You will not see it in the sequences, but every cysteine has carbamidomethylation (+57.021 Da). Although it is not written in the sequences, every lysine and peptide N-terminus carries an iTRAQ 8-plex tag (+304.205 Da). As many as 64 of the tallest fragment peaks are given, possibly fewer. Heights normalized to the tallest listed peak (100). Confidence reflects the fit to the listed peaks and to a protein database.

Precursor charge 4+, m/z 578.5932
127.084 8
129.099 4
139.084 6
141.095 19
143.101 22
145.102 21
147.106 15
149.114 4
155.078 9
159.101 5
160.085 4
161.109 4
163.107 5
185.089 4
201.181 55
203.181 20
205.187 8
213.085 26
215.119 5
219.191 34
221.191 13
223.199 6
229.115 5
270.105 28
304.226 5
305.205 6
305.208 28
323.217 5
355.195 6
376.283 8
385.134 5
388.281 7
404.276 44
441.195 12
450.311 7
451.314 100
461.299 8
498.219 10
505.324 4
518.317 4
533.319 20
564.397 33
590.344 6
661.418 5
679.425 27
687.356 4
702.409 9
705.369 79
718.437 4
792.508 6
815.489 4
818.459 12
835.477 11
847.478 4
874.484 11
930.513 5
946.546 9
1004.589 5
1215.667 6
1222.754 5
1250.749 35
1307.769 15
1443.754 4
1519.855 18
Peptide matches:
* VEGDLKGPDIDIK [95%]
Calculated mass: 2310.3563 Da; Matched intensity: 60%; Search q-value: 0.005; Order taken from the database: P8-D9
Interpreted peaks: internal PD-CO at 185.089, internal PD at 213.085, internal DL at 229.115, internal GPD at 270.105, intact tag at 305.208, a1 at 376.283, b1 at 404.276, internal PDID at 441.195, y1 at 451.314, a2 at 505.324, b2 at 533.319, y2 at 564.397, b3 at 590.344, y3-H2O at 661.418, y3 at 679.425, b4-H2O at 687.356, internal KGPD at 702.409, b4 at 705.369, internal GDLK at 718.437, y4 at 792.508, b5 at 818.459, b11 2+ at 874.484, y6 at 1004.589, a6 at 1222.754, b6 at 1250.749, b7 at 1307.769, b9 at 1519.855

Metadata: Source organism: Mus musculus. The sample: material: cultured fibroblast cells; time: 24 h treatment; medium: DMEM with 10% fetal bovine serum; mixed in run: normal NIH-3T3 and Ras-transformed NIH-3T3 cells treated with vehicle (DMSO), geldanamycin, PU-H71 or pochoxime A. Peptides were produced with trypsin as the protease. Instrument | TripleTOF 5600.